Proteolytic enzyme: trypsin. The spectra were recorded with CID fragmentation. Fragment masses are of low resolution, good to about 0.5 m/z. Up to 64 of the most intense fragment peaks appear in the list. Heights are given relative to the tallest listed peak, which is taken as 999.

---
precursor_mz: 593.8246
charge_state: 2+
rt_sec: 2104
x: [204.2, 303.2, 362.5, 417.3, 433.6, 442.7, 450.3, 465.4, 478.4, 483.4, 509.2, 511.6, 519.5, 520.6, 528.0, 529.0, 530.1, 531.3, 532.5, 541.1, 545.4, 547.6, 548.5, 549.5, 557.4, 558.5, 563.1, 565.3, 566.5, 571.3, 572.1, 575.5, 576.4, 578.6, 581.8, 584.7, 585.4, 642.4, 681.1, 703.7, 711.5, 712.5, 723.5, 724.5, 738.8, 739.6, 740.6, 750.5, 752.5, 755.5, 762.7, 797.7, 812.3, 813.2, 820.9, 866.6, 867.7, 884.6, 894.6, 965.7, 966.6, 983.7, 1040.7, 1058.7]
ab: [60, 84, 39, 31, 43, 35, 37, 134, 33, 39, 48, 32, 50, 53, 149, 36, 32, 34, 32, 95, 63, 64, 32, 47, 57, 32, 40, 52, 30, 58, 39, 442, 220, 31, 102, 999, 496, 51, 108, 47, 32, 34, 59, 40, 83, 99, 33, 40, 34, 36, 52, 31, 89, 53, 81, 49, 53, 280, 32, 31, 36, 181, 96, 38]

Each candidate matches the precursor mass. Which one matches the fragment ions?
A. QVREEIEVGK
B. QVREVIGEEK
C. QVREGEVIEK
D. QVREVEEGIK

Final answer: A, QVREEIEVGK.

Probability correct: 99%
Peak annotations:
* 204.2 = y2
* 303.2 = y3
* 545.4 = y5
* 584.7 = prec-H2O++
* 642.4 = b5
* 755.5 = b6
* 866.6 = b7-H2O
* 884.6 = b7
* 965.7 = b8-H2O
* 966.6 = b8-NH3
* 983.7 = b8
* 1040.7 = b9
* 1058.7 = y9